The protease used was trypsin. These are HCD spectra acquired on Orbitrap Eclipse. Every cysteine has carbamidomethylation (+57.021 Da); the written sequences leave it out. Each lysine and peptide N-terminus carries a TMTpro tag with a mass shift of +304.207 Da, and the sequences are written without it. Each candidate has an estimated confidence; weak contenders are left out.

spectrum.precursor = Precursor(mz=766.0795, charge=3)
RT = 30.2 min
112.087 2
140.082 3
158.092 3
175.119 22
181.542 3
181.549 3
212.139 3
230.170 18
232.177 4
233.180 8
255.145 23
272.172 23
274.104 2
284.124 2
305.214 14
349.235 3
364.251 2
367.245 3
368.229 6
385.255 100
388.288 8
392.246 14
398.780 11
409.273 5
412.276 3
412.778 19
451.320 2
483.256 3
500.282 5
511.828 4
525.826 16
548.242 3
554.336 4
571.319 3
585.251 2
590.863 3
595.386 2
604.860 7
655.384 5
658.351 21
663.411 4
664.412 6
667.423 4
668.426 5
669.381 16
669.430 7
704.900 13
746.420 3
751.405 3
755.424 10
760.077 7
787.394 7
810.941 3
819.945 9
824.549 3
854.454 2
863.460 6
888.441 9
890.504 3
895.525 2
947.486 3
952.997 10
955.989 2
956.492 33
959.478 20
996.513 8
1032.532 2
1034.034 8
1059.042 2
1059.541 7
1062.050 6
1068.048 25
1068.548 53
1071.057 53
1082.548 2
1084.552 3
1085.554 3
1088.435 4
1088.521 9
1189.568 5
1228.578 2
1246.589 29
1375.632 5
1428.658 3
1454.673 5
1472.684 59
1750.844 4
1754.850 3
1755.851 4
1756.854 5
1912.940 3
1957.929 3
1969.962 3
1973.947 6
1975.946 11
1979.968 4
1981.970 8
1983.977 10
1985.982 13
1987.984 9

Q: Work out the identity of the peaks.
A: y1+ = 175.119; y2+ = 272.172; y3+ = 385.255; y4+ = 500.282; y5+ = 571.319; y6+ = 658.351; y7+ = 787.394; y8+ = 888.441; y9+ = 959.478; y10+ = 1088.521; y11+ = 1189.568; y12+ = 1246.589; y13+ = 1375.632; y14+ = 1472.684; y15++ = 952.997; b1+ = 392.246; b2+ = 824.549; b2++ = 412.778; b4++ = 525.826; b5++ = 554.336; b6++ = 604.860; b7++ = 669.381; b8++ = 704.900; b9++ = 755.424; b10++ = 819.945; b11++ = 863.460; b13++ = 956.492; y1-NH3+ = 158.092; y2-NH3+ = 255.145; y3-H2O+ = 367.245; y3-NH3+ = 368.229; y4-NH3+ = 483.256; y12-H2O+ = 1228.578; y14-H2O+ = 1454.673; b9-H2O++ = 746.420; b10-H2O++ = 810.941; b11-H2O++ = 854.454; b13-H2O++ = 947.486; a1+ = 364.251; prec-H2O+++ = 760.077; internal-SAD = 274.104; internal-PEG = 284.124; internal-PEGTEA = 585.251; imm R-NH3 = 112.087; whole tag = 305.214

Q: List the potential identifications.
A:
- SKPEGTEATESADLPR	0.99

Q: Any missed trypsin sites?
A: The peptide contains none.

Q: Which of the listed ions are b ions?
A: b1, b2, b4, b5, b6, b7, b8, b9, b10, b11 and b13.

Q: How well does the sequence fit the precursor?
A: From the calculated m/z, 766.0807, an error of -1.6 ppm follows.